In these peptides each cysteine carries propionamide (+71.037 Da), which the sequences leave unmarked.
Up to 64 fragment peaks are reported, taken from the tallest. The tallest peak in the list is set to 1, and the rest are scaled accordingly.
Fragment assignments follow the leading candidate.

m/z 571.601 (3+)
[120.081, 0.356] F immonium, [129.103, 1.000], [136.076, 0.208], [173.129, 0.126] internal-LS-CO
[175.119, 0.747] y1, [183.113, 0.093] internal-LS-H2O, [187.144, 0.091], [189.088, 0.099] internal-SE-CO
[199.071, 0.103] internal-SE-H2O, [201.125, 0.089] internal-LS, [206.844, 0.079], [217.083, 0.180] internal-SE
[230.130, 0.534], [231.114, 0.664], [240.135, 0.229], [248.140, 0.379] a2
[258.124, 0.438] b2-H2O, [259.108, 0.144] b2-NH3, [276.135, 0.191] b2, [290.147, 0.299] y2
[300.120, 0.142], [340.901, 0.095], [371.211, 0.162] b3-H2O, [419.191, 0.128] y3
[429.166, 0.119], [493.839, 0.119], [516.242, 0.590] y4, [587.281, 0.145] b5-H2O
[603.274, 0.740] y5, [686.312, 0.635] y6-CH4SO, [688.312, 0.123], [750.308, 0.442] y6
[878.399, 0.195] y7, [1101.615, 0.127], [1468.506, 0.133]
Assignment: QFLSETEKM(+15.99)SPEDR (confidence 99%)
Chemical formula: C71H113N19O28S | Calculated monoisotopic mass: 1711.7723 Da | Intensity explained: 63% | Backbone bonds with an ion: 8 of 13 | Species: Homo sapiens | Order taken from the database: Q1-F2, L3-E7

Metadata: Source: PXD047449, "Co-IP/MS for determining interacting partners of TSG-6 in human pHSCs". The sample originates from Homo sapiens. Recorded for this sample: material: primary hepatic stellate cells; treatment: vehicle (PBS); time: 2 h; extract: anti-His tag co-immunoprecipitation. The protease used was trypsin. Acquisition details: instrument Orbitrap Fusion, fragmentation HCD.